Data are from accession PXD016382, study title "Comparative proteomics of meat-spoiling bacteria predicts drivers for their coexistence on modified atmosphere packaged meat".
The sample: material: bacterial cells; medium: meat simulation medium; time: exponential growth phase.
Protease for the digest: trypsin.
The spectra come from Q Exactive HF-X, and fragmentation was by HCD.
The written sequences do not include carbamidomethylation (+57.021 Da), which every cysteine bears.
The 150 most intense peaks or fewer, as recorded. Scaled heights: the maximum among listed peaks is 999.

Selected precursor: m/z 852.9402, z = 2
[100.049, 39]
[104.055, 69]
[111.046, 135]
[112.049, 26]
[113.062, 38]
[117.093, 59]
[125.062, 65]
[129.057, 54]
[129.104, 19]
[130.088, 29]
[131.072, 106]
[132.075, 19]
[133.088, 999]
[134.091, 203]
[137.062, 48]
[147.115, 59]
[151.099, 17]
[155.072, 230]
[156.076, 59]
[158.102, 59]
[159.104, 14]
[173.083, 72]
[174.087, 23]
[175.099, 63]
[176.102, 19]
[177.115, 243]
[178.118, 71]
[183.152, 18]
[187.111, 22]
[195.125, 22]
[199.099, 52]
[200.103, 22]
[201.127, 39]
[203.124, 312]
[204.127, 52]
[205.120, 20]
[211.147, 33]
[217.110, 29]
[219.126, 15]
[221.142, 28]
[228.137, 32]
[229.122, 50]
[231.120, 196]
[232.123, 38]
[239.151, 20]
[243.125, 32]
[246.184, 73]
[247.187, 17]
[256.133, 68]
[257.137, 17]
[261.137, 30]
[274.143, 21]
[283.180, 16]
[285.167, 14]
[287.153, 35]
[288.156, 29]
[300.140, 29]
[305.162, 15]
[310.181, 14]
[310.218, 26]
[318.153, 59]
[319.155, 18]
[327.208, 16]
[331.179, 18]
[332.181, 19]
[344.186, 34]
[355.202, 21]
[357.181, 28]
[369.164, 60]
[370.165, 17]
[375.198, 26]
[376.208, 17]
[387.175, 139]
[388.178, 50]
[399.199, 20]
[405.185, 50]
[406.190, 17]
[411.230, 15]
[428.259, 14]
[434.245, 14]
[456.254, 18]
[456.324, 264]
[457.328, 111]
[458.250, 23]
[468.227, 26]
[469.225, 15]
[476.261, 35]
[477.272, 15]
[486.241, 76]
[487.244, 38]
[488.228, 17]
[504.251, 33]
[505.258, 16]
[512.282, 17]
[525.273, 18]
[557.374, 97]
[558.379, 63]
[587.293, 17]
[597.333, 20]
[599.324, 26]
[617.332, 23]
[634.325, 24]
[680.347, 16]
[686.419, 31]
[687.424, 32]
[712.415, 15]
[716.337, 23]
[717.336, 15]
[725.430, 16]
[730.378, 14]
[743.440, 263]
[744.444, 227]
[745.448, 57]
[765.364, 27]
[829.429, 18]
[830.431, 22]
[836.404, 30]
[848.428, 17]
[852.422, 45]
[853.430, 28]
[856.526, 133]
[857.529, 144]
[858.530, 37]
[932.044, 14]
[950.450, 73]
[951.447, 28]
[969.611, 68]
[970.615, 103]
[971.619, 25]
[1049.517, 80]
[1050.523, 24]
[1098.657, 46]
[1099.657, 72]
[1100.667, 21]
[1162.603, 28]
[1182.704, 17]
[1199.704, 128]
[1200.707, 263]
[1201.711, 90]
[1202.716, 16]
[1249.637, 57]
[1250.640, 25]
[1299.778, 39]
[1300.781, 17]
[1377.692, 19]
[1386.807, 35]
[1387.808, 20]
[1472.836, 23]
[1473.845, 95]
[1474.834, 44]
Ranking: {"EVVQSLVNAMAETASR": 0.90}
PTMs: none; Elemental formula: C70H121N21O26S; Share of listed intensity explained: 8%; Cleavages seen: 10 of 15; From protein: Aspartate--ammonia ligase (asnA, A0AAW8R766); Protein positions: 144-159; Protein's organism: Carnobacterium divergens; Observed mass: 1703.866 Da; Residues whose order the peaks leave open: E1-V2, A11-E12, T13-R16
Ion assignments: 104.055 [immonium M], 201.127 [a2], 229.122 [b2], 310.181 [b3-H2O], 428.259 [a4], 434.245 [y4], 456.254 [b4], 525.273 [b5-H2O], 634.325 [y6], 680.347 [y13-H2O 2+], 730.378 [y14-NH3 2+], 765.364 [y7], 836.404 [y8], 950.450 [y9], 951.447 [y9 isotope], 1049.517 [y10], 1050.523 [y10 isotope], 1162.603 [y11], 1249.637 [y12], 1250.640 [y12 isotope], 1377.692 [y13]
Probable second peptide in the scan: MVSSVTELIGETPIVK/2 at m/z 851.98, with 147.115 [y1], 231.120 [b2], 246.184 [y2], 318.153 [b3], 405.185 [b4], 456.324 [y4], 557.374 [y5], 686.419 [y6], 743.440 [y7], 856.526 [y8], 969.611 [y9], 1098.657 [y10], 1199.704 [y11], 1472.836 [y14]